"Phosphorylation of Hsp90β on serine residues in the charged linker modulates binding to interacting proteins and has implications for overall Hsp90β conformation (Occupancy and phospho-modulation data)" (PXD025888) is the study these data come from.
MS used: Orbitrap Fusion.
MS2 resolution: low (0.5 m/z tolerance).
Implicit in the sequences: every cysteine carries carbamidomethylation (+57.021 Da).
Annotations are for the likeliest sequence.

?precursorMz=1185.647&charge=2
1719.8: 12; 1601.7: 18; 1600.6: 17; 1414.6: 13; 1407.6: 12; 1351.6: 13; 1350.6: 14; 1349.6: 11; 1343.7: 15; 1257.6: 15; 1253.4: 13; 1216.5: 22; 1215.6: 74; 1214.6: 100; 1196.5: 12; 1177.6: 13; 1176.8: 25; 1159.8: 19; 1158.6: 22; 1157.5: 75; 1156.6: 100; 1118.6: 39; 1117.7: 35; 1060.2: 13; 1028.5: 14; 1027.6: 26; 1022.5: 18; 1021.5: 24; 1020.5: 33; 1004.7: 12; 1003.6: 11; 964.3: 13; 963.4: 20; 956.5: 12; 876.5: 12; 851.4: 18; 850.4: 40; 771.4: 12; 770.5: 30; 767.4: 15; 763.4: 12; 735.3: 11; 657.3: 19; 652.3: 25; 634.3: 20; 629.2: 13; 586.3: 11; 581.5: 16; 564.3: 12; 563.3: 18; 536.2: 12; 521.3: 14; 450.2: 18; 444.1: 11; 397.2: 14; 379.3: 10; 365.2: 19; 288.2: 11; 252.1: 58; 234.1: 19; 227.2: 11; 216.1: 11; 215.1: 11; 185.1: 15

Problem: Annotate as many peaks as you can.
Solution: b_12 (1156.6) | y_12 (1214.6) | b_12 iso1 (1157.5) | y_12 iso1 (1215.6) | y_2 (252.1) | y_23^2 or y_11 (1117.7) | y_10 (1020.5) | b_8 (770.5) | b_11 (1027.6) | y_6 (652.3) | p-18^2 (1176.8) | y_10 iso1 (1021.5) | y_9 (963.4) | y_6-18 (634.3) | b_7 (657.3) | y_3 (365.2) | b_2 (234.1) | y_5-18 (563.3) | y_16 iso1 (1601.7) | y_16 (1600.6) | y_13 (1343.7) | y_7 (767.4) | b_11 iso1 (1028.5) | b_14 (1350.6) | b_14 iso1 (1351.6) | y_14 (1414.6) | b_22^2 or y_22-18^2 (1060.2) | y_9 iso1 (964.3) | b_8 iso1 (771.4) | b_15 (1407.6) | b_10 (956.5) | b_4 (444.1) | b_21^2 or y_10-17 (1003.6) | b_2-18 (216.1) | b_6 (586.3)

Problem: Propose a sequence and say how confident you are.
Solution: K[Label:13C(6)15N(2)]PPLAAALGEAEPPGPVDATDLPK[Label:13C(6)15N(2)], 0.99

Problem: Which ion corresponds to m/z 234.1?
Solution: The peak at m/z 234.1 is b_2: the first 2 residues (KP), charge 1+.